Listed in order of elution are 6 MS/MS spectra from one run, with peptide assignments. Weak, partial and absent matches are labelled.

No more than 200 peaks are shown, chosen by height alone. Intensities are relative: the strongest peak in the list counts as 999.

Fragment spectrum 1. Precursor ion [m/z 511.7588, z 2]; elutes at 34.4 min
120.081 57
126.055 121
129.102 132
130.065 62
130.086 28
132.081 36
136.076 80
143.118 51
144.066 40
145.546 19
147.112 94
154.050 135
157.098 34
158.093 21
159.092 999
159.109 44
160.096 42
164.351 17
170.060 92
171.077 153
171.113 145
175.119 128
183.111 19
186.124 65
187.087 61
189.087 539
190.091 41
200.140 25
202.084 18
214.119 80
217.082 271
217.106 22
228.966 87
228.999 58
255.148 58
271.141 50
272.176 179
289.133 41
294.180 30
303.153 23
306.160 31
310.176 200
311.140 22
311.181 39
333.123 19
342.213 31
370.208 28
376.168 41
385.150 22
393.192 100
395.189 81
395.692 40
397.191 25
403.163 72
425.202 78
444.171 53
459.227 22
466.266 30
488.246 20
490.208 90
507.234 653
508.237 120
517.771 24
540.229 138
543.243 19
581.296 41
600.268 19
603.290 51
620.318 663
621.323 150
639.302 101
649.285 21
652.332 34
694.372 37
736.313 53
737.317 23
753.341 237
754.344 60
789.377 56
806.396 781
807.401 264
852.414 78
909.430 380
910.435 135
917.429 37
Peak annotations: 909.430 = y8 | 753.341 = y6 | 310.176 = y2 | 171.113 = b2 | 540.229 = y4 | 910.435 = y8+i | 129.102 = y1-18 | 639.302 = y5 | 147.112 = y1 | 136.076 = imm(Y) | 852.414 = y7 | 425.202 = y3 | 754.344 = y6+i | 444.171 = internal-NVDD | 736.313 = y6-17 | 143.118 = a2 | 271.141 = internal-GVN | 581.296 = b6-17 | 311.181 = y2+i | 466.266 = b5-17 | 370.208 = internal-GVNV | 130.086 = y1-17 | 737.317 = y6-17+i
Candidate sequences:
1) IGVNVDDYK | very high
Probably co-isolated: SEWINSMR, charge 2, m/z 511.74; its peaks: 175.119 = y1 | 217.082 = b2 | 306.160 = y2 | 393.192 = y3 | 403.163 = b3 | 507.234 = y4 | 620.318 = y5 | 806.396 = y6

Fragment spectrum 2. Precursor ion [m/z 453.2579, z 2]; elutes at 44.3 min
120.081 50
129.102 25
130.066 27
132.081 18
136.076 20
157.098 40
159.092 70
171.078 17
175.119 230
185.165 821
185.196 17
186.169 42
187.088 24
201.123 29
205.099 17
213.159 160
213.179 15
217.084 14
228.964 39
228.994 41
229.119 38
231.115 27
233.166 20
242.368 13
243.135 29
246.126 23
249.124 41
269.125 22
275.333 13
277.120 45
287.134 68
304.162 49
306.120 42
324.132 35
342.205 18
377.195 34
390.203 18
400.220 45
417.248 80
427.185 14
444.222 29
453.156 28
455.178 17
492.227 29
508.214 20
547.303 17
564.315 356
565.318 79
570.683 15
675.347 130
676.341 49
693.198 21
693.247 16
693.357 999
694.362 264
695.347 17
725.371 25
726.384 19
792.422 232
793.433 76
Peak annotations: 693.357 = y5 | 185.165 = a2 | 564.315 = y4 | 694.362 = y5+i | 792.422 = y6 | 175.119 = y1 | 213.159 = b2 | 675.347 = y5-18 | 417.248 = y3 | 565.318 = y4+i | 287.134 = y2-17 | 120.081 = imm(F) | 304.162 = y2 | 277.120 = internal-EF | 400.220 = y3-17 | 186.169 = a2+i | 249.124 = internal-EF-28 | 229.119 = internal-VE | 243.135 = internal-LE | 201.123 = internal-VE-28 | 390.203 = internal-EFL | 342.205 = b3
Candidate sequences:
1) LVEFLER | very high

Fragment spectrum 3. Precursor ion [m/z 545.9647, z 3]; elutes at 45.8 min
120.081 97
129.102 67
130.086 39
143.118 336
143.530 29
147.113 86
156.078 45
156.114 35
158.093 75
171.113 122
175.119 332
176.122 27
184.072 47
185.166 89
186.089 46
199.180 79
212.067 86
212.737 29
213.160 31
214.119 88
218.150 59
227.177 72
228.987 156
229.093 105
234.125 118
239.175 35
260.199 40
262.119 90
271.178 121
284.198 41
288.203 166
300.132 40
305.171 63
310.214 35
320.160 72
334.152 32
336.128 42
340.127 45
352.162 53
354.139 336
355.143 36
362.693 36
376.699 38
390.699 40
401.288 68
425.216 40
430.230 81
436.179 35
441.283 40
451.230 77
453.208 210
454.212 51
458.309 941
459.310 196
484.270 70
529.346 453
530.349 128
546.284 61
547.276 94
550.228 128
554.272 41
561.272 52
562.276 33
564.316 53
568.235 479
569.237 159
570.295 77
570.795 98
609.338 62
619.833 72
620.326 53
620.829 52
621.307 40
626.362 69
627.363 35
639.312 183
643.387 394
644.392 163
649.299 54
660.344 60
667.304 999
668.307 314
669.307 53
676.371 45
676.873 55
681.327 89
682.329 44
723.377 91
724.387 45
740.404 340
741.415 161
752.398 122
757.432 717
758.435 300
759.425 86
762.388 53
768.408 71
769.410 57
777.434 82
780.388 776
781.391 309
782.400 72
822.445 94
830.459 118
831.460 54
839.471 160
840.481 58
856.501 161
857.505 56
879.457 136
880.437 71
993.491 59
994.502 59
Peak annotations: 667.304 = b6 | 458.309 = y4 | 780.388 = b7 | 757.432 = y7 | 568.235 = b5 | 529.346 = y5 | 643.387 = y6 | 740.404 = y7-17 | 354.139 = b3 | 143.118 = internal-GI-28 | 175.119 = y1 | 668.307 = b6+i | 781.391 = b7+i | 758.435 = y7+i | 453.208 = b4 | 459.310 = y4+i | 639.312 = a6 | 288.203 = y2 | 644.392 = y6+i | 856.501 = y8 | 839.471 = y8-17 | 569.237 = b5+i | 879.457 = b8 | 550.228 = b5-18 | 530.349 = y5+i | 752.398 = a7 | 171.113 = internal-GI | 271.178 = y2-17 | 229.093 = internal-NN | 185.166 = internal-VL-28 | 214.119 = internal-VN | 199.180 = internal-II-28 | 451.230 = internal-HVDV | 158.093 = y1-17 | 782.400 = b7+2i | 227.177 = internal-II | 626.362 = y6-17 | 401.288 = y3 | 993.491 = b9 | 994.502 = b9+i | 840.481 = y8-17+i | 857.505 = y8+i | 649.299 = b6-18 | 352.162 = internal-DHV | 669.307 = b6+2i | 454.212 = b4+i | 186.089 = internal-NA | 336.128 = b3-18 | 284.198 = internal-GII | 554.272 = b10(2+) | 425.216 = a4 | 300.132 = internal-NNA | 390.699 = b7(2+) | 441.283 = y4-17 | 355.143 = b3+i | 627.363 = y6-17+i | 334.152 = b6(2+) | 213.160 = internal-VL | 176.122 = y1+i
Candidate sequences:
1) TDHVDVLVNNAGIIR | very high

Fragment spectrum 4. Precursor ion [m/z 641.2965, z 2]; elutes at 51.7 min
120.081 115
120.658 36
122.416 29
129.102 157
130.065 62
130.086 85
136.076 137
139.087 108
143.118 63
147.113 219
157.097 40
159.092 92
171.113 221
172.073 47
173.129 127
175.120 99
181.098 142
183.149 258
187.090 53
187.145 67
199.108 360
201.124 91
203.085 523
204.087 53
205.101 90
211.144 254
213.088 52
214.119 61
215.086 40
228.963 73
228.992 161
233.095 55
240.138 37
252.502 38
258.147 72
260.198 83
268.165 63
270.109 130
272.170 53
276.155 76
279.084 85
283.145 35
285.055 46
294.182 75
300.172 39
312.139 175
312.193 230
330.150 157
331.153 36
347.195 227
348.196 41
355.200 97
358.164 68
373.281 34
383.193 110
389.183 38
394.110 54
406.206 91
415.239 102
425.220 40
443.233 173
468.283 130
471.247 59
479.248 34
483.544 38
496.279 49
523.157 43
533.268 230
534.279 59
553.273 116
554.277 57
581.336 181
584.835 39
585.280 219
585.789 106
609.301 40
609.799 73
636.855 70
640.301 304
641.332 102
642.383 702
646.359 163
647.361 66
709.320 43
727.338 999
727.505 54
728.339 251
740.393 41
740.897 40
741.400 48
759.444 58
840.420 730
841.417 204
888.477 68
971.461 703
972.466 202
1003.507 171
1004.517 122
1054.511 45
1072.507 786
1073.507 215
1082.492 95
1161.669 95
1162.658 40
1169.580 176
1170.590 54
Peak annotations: 533.268 = y4 | 347.195 = y3 | 147.113 = y1 | 1003.507 = y8 | 646.359 = y5 | 129.102 = y1-18 | 1004.517 = y8+i | 159.092 = imm(W) | 130.086 = y1-17 | 279.084 = b2 | 276.155 = y2 | 258.147 = y2-18 | 888.477 = y7 | 647.361 = y5+i | 759.444 = y6 | 394.110 = b3 | 523.157 = b4 | 348.196 = y3+i | 609.301 = precursor-64(2+) | 215.086 = b2-64
Candidate sequences:
1) M(+15.99)MDEILWAEK | low
2) MM(+15.99)DEILWAEK | low
Same sequence; the site is what is uncertain.
Probably co-isolated: LPTMLSSFSSGR, charge 2, m/z 641.83; its peaks: 175.120 = y1 | 211.144 = b2 | 312.193 = b3 | 406.206 = y4 | 443.233 = b4 | 553.273 = y5 | 640.301 = y6 | 727.338 = y7 | 840.420 = y8 | 971.461 = y9 | 1072.507 = y10

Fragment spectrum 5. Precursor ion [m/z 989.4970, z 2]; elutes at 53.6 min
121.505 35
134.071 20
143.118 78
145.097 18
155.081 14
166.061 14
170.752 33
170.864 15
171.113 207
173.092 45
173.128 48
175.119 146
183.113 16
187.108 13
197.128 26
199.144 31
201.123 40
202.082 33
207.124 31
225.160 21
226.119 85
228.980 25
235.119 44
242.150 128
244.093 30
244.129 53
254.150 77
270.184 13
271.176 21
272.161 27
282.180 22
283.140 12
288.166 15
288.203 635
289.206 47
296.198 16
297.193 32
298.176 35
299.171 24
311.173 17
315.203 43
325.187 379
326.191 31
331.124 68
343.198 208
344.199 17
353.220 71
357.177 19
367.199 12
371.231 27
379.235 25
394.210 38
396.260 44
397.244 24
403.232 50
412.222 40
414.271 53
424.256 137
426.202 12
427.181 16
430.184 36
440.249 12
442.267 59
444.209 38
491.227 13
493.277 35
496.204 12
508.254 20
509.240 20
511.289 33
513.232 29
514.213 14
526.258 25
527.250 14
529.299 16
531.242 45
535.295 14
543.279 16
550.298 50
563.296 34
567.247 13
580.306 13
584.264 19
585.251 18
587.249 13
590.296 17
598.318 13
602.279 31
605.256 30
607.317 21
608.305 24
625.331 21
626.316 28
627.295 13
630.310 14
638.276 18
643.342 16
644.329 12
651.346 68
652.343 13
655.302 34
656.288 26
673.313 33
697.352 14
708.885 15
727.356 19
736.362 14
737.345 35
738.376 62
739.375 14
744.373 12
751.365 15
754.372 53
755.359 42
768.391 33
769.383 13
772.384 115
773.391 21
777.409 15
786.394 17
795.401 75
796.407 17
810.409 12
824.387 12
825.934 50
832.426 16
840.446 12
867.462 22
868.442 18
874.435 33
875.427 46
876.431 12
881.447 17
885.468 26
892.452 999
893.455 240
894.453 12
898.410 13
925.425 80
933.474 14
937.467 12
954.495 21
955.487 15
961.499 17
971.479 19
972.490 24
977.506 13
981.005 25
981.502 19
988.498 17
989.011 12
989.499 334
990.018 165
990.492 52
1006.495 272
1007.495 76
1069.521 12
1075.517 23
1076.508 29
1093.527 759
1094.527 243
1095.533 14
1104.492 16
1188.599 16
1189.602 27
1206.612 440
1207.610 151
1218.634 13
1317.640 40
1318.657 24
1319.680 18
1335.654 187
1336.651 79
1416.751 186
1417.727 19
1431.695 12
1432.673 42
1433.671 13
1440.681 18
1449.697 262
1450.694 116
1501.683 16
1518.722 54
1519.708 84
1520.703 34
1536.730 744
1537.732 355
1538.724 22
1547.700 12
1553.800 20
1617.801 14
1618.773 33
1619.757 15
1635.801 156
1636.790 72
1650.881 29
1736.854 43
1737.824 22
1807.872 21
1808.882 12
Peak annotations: 892.452 = y8 | 1093.527 = y10 | 1536.730 = y14 | 288.203 = y2 | 1206.612 = y11 | 325.187 = b4-18 | 1537.732 = y14+i | 989.499 = precursor(2+) | 1006.495 = y9 | 1449.697 = y13 | 1094.527 = y10+i | 893.455 = y8+i | 343.198 = b4 | 171.113 = b2 | 1335.654 = y12 | 1635.801 = y15 | 1207.610 = y11+i | 175.119 = y1 | 424.256 = b5-18 | 242.150 = b3 | 1450.694 = y13+i | 772.384 = b8 | 226.119 = internal-AAT-18 | 1519.708 = y14-17 | 1336.651 = y12+i | 143.118 = a2 | 254.150 = internal-ATV-18 | 1007.495 = y9+i | 795.401 = y7 | 1636.790 = y15+i | 651.346 = y5 | 331.124 = internal-SNE | 738.376 = y6 | 442.267 = b5 | 1518.722 = y14-18 | 754.372 = b8-18 | 244.129 = internal-AAT | 414.271 = a5 | 550.298 = y4 | 403.232 = y3 | 173.128 = internal-TV-28 | 289.206 = y2+i | 875.427 = y8-17 | 173.092 = internal-AT | 315.203 = a4 | 1736.854 = y16 | 755.359 = b8-17 | 1432.673 = y13-17 | 1317.640 = y12-18 | 412.222 = internal-ISNP | 201.123 = internal-TV | 444.209 = internal-SNEI | 1520.703 = y14-17+i | 874.435 = y8-18 | 511.289 = b6-18 | 202.082 = internal-SN | 1618.773 = y15-17 | 326.191 = b4-18+i | 244.093 = internal-NE | 605.256 = internal-PGSTFD | 1076.508 = y10-17 | 626.316 = b7-17 | 272.161 = internal-ATV | 885.468 = b9 | 1075.517 = y10-18 | 1538.724 = y14+2i | 867.462 = b9-18 | 625.331 = b7-18 | 271.176 = y2-17 | 1807.872 = y17 | 773.391 = b8+i | 954.495 = b10-18 | 357.177 = internal-NEI | 145.097 = internal-AT-28 | 868.442 = b9-17 | 344.199 = b4+i | 796.407 = y7+i | 183.113 = internal-TV-18 | 643.342 = b7 | 1188.599 = y11-18 | 529.299 = b6 | 739.375 = y6+i | 1617.801 = y15-18 | 155.081 = internal-PG | 1095.533 = y10+2i | 187.108 = internal-VS | 1433.671 = y13-17+i | 894.453 = y8+2i | 1431.695 = y13-18 | 1069.521 = b11-17 | 876.431 = y8-17+i | 1808.882 = y17+i
Candidate sequences:
1) VAATVSNEISNPGSTFDIR | very high

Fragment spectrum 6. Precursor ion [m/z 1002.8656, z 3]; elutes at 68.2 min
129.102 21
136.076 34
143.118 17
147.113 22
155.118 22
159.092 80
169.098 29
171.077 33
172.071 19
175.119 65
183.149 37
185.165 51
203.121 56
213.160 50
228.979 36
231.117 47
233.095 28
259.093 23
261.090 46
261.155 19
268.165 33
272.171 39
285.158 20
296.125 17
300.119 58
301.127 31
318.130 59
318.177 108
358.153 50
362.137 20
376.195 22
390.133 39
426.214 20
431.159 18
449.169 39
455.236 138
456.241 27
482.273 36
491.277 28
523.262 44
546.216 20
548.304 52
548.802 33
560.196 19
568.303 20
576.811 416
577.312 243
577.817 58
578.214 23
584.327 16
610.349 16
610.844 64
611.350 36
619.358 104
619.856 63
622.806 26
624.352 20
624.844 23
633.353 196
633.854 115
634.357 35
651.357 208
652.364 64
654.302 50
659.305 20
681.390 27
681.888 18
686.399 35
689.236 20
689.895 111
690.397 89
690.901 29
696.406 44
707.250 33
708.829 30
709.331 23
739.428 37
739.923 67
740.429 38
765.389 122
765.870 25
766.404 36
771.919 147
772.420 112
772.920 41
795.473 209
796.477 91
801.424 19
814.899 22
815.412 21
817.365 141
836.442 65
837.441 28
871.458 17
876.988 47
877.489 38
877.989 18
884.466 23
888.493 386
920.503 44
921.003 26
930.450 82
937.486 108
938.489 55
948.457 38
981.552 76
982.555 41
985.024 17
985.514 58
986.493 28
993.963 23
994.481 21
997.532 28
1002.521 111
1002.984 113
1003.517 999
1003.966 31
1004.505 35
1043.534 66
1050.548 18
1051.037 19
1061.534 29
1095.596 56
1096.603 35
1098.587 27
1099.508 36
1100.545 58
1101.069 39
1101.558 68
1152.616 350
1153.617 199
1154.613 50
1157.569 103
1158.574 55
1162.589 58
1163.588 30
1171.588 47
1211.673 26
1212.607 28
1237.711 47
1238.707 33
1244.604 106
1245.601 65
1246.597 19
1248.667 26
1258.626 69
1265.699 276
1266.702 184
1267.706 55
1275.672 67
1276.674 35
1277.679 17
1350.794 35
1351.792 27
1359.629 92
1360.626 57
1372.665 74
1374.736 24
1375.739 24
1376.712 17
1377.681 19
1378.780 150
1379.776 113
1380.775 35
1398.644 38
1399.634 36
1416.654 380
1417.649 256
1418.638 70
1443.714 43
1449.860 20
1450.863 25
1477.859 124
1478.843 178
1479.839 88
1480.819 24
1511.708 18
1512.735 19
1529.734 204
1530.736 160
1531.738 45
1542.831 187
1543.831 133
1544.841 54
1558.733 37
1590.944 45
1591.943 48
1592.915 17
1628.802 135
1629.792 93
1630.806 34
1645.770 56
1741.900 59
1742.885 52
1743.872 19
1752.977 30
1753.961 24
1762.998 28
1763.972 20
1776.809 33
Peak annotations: 576.811 = b10(2+) | 1416.654 = y15 | 1152.616 = b10 | 1265.699 = b11 | 1417.649 = y15+i | 577.312 = b10(2+)+i | 795.473 = b7 | 651.357 = y7 | 1529.734 = y16 | 1153.617 = b10+i | 633.353 = b11(2+) | 1266.702 = b11+i | 1530.736 = y16+i | 1378.780 = b12 | 455.236 = y5 | 1628.802 = y17 | 1477.859 = b13 | 633.854 = b11(2+)+i | 1379.776 = b12+i | 689.895 = b12(2+) | 318.177 = y4 | 937.486 = y10 | 1244.604 = y13 | 1157.569 = y12 | 1629.792 = y17+i | 1359.629 = y14 | 796.477 = b7+i | 690.397 = b12(2+)+i | 159.092 = imm(W) | 981.552 = b8 | 1101.558 = y11+i | 1245.601 = y13+i | 836.442 = y9 | 175.119 = b3-18(2+) | 652.364 = y7+i | 1741.900 = y18 | 577.817 = b10(2+)+2i | 1100.545 = y11 | 1360.626 = y14+i | 1095.596 = b9 | 938.489 = y10+i | 1267.706 = b11+2i | 1158.574 = y12+i | 548.304 = b9(2+) | 185.165 = internal-LV-28 | 358.153 = internal-WNG | 213.160 = internal-LV | 1154.613 = b10+2i | 1591.943 = b14+i | 1237.711 = a11 | 1590.944 = b14 | 1531.738 = y16+2i | 696.406 = b6 | 982.555 = b8+i | 1398.644 = y15-18 | 739.428 = b13(2+) | 482.273 = b4 | 1350.794 = a12 | 1380.775 = b12+2i | 1096.603 = b9+i | 634.357 = b11(2+)+2i | 136.076 = imm(Y) | 1630.806 = y17+2i | 1238.707 = a11+i | 548.802 = b9(2+)+i | 708.829 = y15(2+) | 690.901 = b12(2+)+2i | 491.277 = b8(2+) | 1762.998 = b16 | 837.441 = y9+i | 456.241 = y5+i | 1351.792 = a12+i | 681.390 = b12-17(2+) | 622.806 = y13(2+) | 1248.667 = b11-17 | 1450.863 = a13+i | 624.844 = b11-17(2+) | 709.331 = y15(2+)+i | 147.113 = y1 | 814.899 = y17(2+) | 129.102 = y1-18 | 624.352 = b11-18(2+) | 1449.860 = a13 | 568.303 = b10-17(2+) | 285.158 = internal-NGI | 172.071 = internal-NG | 261.155 = y3 | 1246.597 = y13+2i | 681.888 = b12-17(2+)+i
Candidate sequences:
1) RPLDTLVWNGIIVIGDSGYTANPVHGGGK | very high

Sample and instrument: Experimental condition: organism: Metallosphaera javensis; material: whole cells; treatment: none (host monoculture). The protein sample was treated with trypsin for digestion. Instrument used: Orbitrap Exploris 480. Fragmentation used: HCD.